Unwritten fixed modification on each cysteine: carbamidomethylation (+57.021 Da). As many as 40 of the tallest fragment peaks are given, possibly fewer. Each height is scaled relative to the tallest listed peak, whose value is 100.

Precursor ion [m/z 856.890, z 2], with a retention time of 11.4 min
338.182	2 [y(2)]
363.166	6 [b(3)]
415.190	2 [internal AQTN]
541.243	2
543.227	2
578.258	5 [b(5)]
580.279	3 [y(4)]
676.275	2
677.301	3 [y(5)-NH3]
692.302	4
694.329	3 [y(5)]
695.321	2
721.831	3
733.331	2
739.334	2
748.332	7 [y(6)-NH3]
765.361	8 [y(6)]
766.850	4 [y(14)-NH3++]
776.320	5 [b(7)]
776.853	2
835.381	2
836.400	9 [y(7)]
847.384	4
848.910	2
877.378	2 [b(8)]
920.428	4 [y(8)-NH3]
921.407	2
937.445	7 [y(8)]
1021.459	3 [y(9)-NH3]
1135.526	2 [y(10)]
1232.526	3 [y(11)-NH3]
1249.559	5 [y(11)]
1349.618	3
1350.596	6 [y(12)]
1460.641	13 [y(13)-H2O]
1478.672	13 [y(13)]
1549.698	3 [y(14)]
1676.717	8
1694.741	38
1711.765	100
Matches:
#1 YAQTNN(-nh3)TTAANNQYR: long shot
#2 YAQTN(-nh3)NTTAANNQYR: long shot
Too few site-determining ions to place the modification firmly.

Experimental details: Sample organism: Flavobacterium johnsoniae. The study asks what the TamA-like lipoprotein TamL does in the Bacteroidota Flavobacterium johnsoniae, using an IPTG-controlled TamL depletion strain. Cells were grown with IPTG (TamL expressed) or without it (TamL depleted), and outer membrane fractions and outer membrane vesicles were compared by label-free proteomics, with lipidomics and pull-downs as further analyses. The sample: medium: CYE medium. Digestion enzyme: trypsin. Measured on timsTOF Pro.